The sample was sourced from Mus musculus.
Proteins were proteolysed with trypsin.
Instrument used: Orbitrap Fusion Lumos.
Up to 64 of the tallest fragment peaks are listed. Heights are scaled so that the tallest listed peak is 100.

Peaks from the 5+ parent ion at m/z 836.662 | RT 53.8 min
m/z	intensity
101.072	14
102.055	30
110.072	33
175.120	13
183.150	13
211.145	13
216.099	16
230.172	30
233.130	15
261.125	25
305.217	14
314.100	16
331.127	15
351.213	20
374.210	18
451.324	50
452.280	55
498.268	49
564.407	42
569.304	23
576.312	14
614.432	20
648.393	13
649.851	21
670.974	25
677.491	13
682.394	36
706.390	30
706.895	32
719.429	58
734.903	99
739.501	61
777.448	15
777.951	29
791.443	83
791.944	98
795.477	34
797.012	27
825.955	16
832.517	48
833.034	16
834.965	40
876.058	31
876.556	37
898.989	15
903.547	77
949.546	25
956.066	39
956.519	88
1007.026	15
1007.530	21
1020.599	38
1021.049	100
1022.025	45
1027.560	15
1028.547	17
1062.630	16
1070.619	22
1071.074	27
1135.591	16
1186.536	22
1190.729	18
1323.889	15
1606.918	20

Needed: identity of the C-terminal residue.
K, lysine.

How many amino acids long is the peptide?
It has 31 residues.

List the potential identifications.
[TMTpro]-FPYGRPEFLGLSQDEVEC[Carbamidomethyl]SADHIARPILILK[TMTpro] [0.99]

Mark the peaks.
{"451.324": "y1+", "564.407": "y2+", "677.491": "y3+", "614.432": "y8++", "670.974": "y9++", "739.501": "y10++", "797.012": "y11++", "876.058": "y13++", "956.066": "y14++", "1020.599": "y15++", "452.280": "b1+", "576.312": "b7++", "649.851": "b8++", "706.390": "b9++", "734.903": "b10++", "791.443": "b11++", "834.965": "b12++", "898.989": "b13++", "956.519": "b14++", "1323.889": "y9-NH3+", "825.955": "b12-H2O++", "183.150": "PI-CO internal", "211.145": "PI internal", "216.099": "SQ internal", "233.130": "PY-CO internal", "261.125": "PY internal", "331.127": "SQD internal", "101.072": "immonium Q", "102.055": "immonium E", "110.072": "immonium H", "305.217": "intact tag", "706.895": "b9++ M+1", "791.944": "b11++ M+1", "876.556": "y13++ M+1"}